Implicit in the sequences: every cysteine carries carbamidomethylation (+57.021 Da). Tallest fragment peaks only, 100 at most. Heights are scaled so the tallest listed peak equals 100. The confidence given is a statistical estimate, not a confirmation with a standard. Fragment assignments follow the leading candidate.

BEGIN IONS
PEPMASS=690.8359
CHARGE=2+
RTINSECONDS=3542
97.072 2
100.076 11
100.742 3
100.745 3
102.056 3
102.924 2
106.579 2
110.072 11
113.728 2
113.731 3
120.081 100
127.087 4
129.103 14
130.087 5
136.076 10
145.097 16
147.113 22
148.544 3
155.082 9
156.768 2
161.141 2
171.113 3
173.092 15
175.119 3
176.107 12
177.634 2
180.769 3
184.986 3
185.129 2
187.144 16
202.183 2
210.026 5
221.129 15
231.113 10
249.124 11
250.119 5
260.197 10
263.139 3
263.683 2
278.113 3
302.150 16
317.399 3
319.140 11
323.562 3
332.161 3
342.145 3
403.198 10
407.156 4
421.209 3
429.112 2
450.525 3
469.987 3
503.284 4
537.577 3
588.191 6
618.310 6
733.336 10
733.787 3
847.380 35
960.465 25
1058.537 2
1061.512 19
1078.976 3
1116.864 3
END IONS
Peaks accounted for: 102.06: Imm-E | 120.08: Imm-F | 129.10: y1-18 | 130.09: y1-17 | 145.10: a2 | 147.11: y1 | 155.08: b2-18 | 173.09: b2 | 221.13: internal TF-28 | 231.11: internal TF-18 | 249.12: internal TF | 260.20: y2 | 302.15: b3-18 | 403.20: b4-18 | 421.21: b4 | 503.28: y4 | 618.31: y5 | 733.34: y6 | 847.38: y7 | 960.47: y8 | 1061.51: y9
Plausible peptides:
* ATFTLNDDNELK - very strong, 99%
Modified residues: none; Elemental formula: C59H93N15O23; Theoretical neutral mass: 1379.6569 Da; Precursor mass error: +0.3 ppm; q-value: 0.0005; Neutral mass: 1379.657 Da; Order not fixed by the main ion series: A1-T2, N9-E10

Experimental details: Peptides were generated by digestion with trypsin. Instrument for these spectra: Q Exactive.